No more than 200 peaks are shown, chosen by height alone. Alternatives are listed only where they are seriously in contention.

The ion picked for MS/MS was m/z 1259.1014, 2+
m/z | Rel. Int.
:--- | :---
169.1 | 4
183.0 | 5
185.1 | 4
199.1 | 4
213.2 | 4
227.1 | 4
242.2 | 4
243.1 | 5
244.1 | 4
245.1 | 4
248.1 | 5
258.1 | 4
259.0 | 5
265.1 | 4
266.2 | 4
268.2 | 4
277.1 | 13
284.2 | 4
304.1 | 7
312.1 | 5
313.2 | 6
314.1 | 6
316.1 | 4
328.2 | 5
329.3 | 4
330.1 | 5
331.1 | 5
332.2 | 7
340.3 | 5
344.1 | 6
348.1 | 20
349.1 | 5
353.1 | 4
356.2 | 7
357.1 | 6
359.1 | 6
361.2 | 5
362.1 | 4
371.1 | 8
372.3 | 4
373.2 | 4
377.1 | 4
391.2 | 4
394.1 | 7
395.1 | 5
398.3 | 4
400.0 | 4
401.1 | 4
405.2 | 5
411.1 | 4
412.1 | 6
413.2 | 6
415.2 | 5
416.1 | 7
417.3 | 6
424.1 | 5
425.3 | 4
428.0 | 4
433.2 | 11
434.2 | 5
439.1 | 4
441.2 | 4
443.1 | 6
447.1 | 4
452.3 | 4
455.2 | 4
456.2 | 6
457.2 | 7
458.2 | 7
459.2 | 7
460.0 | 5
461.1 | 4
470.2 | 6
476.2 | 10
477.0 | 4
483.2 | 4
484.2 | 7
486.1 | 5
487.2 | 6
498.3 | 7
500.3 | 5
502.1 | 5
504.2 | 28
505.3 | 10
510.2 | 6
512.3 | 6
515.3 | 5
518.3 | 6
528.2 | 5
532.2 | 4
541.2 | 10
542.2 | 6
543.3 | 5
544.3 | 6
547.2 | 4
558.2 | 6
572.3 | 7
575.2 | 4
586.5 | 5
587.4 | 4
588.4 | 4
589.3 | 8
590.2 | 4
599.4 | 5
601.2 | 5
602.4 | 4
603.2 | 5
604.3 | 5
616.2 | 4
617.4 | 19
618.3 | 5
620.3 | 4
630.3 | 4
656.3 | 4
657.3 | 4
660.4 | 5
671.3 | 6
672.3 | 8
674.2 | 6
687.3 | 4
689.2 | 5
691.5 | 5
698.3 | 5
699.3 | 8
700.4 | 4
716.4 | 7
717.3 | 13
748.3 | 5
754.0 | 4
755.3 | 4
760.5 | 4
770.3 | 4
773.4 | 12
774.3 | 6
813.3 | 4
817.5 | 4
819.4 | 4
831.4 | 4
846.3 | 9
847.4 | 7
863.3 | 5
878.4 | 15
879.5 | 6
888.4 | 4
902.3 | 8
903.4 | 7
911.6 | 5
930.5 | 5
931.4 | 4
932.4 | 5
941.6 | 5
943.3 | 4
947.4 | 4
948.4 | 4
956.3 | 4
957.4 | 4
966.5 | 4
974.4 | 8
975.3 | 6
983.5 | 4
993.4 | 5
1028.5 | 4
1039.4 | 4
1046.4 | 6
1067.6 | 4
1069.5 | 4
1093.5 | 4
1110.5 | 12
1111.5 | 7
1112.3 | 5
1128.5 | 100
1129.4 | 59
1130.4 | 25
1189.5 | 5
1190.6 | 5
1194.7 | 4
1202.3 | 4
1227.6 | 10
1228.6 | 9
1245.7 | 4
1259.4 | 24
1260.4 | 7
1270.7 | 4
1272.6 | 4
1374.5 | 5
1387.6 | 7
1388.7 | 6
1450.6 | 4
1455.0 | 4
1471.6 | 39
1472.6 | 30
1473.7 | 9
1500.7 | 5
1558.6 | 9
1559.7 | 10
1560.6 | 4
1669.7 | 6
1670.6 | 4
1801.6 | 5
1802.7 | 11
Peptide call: GVFEAIVDQSPFVPEETMEEQK[Label:13C(6)15N(2)] [99%]
Modifications: a heavy SILAC label on K22 | Calculated monoisotopic mass: 2516.1872 Da | Precursor mass error: +0.4 ppm | Bond coverage: 14 of 21 | Order taken from the database: G1-F3, P11-F12, P14-E15, E19-K22
Ions assigned: 541.2 -> y4, 672.3 -> y5 +M, 773.4 -> y6 +T, 902.3 -> y7 +E, 1128.5 -> y9 +PE, 1227.6 -> y10 +V, 1471.6 -> y12 +PF, 1558.6 -> y13 +S, 304.1 -> b3 +GVF, 433.2 -> b4 +E, 504.2 -> b5 +A, 617.4 -> b6 +I, 716.4 -> b7 +V, 831.4 -> b8 +D, 1046.4 -> b10 +QS, 755.3 -> y6-H2O, 1110.5 -> y9-H2O, 1669.7 -> y14-NH3, 415.2 -> b4-H2O, 599.4 -> b6-H2O, 1028.5 -> b10-H2O, 1272.6 -> b12-H2O, 405.2 -> a4, 476.2 -> a5, 589.3 -> a6, 505.3 -> b5 13C, 618.3 -> b6 13C, 774.3 -> y6 13C, 1129.4 -> y9 13C, 1228.6 -> y10 13C, 1472.6 -> y12 13C, 1559.7 -> y13 13C, 1670.6 -> y14-NH3 13C

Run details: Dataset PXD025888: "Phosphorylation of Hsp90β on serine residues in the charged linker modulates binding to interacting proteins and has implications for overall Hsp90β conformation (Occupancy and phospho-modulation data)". The sample is from Homo sapiens. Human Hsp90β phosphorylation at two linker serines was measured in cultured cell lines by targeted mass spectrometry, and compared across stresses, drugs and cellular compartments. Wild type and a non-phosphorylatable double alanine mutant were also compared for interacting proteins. Data were collected on Orbitrap Fusion. The fragment scans are low resolution (about ±0.5 m/z).